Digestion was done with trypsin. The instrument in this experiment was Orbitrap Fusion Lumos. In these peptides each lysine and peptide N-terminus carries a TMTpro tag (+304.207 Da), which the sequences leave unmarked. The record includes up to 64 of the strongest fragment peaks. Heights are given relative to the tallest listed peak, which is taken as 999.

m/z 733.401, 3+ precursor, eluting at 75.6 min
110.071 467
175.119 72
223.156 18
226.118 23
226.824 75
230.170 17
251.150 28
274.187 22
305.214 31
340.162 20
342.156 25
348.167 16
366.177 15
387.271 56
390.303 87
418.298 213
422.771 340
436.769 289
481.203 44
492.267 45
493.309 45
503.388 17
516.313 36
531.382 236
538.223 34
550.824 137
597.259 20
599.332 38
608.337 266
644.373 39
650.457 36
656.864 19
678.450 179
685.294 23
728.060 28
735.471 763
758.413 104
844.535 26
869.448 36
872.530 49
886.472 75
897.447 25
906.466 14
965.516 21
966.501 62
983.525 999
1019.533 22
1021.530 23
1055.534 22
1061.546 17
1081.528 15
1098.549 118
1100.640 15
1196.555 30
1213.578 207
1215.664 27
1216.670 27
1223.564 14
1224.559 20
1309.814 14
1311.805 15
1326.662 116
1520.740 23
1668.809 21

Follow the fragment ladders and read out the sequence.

Neutral precursor mass: 2197.181 Da, from m/z 733.401 at charge 3+.

y-ion series, C-terminus onward, starting at 19.018 (water plus a proton):
y1 175.119: +156.101 = R
y2 274.187: +99.068 = V
y3 387.271: +113.084 = L/I
y4 516.313: +129.042 = E
y5 644.373: +128.060 = Q
y6 758.413: +114.040 = N
y7 886.472: +128.059 = Q
y8 983.525: +97.053 = P
y9 1098.549: +115.024 = D
y10 1213.578: +115.029 = D
y11 1326.662: +113.084 = L/I
y13 1520.740: +194.078 = perhaps G + H (order unknown)
Delta mass, final y ion to intact peptide (MH+): 677.45 = a stretch that the mass alone does not identify

b series from the N-terminal end, starting value H+ (1.007):
b1 418.298: +417.291 = L/I with the terminal +304.21
b2 531.382: +113.084 = L/I
b3 678.450: +147.068 = F
b4 735.471: +57.021 = G
b5 872.530: +137.059 = H
b7 1100.640: +228.110 = perhaps D + L/I, or E + V, or M + P (order unknown)
b8 1215.664: +115.024 = D

Assigned peptide ILFGHLDDPQNQELVR, theoretical mass 2197.182 Da. The masses do not tell L from I, so that choice is not read from the ladders.

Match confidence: 99%
Fragment assignments: immonium H = 110.07 | y1 = 175.12 | internal-HL-CO = 223.16 | internal-PQ = 226.12 | internal-HL = 251.15 | y2 = 274.19 | cleaved tag = 305.21 | internal-PQN = 340.16 | internal-FGH = 342.16 | internal-HLD = 366.18 | y3 = 387.27 | a1 = 390.30 | b1 = 418.30 | b5^2 = 436.77 | internal-HLDD = 481.20 | y8^2 = 492.27 | b6^2 = 493.31 | a2 = 503.39 | y4 = 516.31 | b2 = 531.38 | b7^2 = 550.82 | internal-PQNQE = 597.26 | b8-H2O^2 = 599.33 | b8^2 = 608.34 | y5 = 644.37 | a3 = 650.46 | b9^2 = 656.86 | b3 = 678.45 | b4 = 735.47 | y6 = 758.41 | a5 = 844.54 | y7-NH3 = 869.45 | b5 = 872.53 | y7 = 886.47 | b13^2 = 906.47 | y8-H2O = 965.52 | y8-NH3 = 966.50 | y8 = 983.53 | y9-NH3 = 1081.53 | y9 = 1098.55 | b7 = 1100.64 | y10-NH3 = 1196.56 | y10 = 1213.58 | b8 = 1215.66 | b8+i = 1216.67 | y11 = 1326.66 | y13 = 1520.74